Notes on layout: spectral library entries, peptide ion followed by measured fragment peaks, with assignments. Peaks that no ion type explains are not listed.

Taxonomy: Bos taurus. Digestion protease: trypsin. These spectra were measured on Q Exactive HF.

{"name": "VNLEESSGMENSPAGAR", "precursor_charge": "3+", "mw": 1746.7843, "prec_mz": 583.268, "peaks": {"169.098": [11, "internal PA"], "175.119": [19, "y1"], "186.124": [12, "a2"], "197.092": [14, "b2-NH3"], "200.139": [11, "internal NL-CO"], "214.119": [42, "b2"], "228.135": [12, "internal NL"], "236.137": [22, "y5++"], "303.179": [25, "y3"], "327.204": [19, "b3"], "374.215": [18, "y4"], "471.268": [100, "y5"], "558.299": [33, "y6"], "655.312": [21, "y7-NH3"], "672.342": [51, "y7"], "784.365": [31, "y8-NH3"], "801.382": [24, "y8"]}}
Assignment confidence: 99%

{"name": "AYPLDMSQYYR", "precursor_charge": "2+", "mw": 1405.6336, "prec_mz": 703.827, "peaks": {"136.076": [57, "imm(Y)"], "175.119": [24, "y1"], "207.113": [63, "a2"], "235.108": [16, "b2"], "326.171": [42, "internal PLD"], "586.773": [70, "y9++"], "716.332": [34, "y5"], "847.376": [38, "y6"], "962.397": [100, "y7"], "1075.482": [40, "y8"], "1172.541": [58, "y9"]}}
Assignment confidence: 99%

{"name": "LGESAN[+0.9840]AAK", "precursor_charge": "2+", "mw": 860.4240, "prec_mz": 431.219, "peaks": {"84.045": [10, "imm(E-H2O)"], "84.081": [9, "imm(K-NH3)"], "86.097": [100, "imm(L/I)"], "102.055": [9, "imm(E)"], "129.102": [21, "y1-H2O"], "130.086": [3, "y1-NH3"], "143.118": [9, "a2"], "147.113": [7, "y1"], "171.113": [18, "b2"], "187.071": [5, "internal GE"], "201.124": [10, "y2-NH3"], "218.150": [6, "y2"], "289.186": [11, "y3"], "404.217": [11, "y4"], "475.251": [4, "y5"], "562.279": [8, "y6"], "691.327": [6, "y7"], "748.344": [17, "y8"]}}
Assignment confidence: 99%

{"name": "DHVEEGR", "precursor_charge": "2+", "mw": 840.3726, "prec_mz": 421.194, "peaks": {"72.081": [6, "imm(V)"], "110.071": [15, "imm(H)"], "112.086": [3, "imm(R-NH3)"], "158.092": [3, "y1-NH3"], "175.119": [6, "y1"], "209.140": [4, "internal HV-CO"], "215.113": [3, "y2-NH3"], "225.097": [24, "a2"], "232.140": [22, "y2"], "235.081": [18, "b2-H2O"], "237.134": [3, "internal HV"], "253.092": [100, "b2"], "334.149": [6, "b3-H2O"], "352.160": [15, "b3"], "361.182": [13, "y3"], "363.679": [35, "y6++"], "412.187": [24, "precursor-H2O++"], "472.213": [6, "y4-H2O"], "481.202": [2, "b4"], "490.224": [44, "y4"], "589.292": [63, "y5"]}}
Assignment confidence: 99%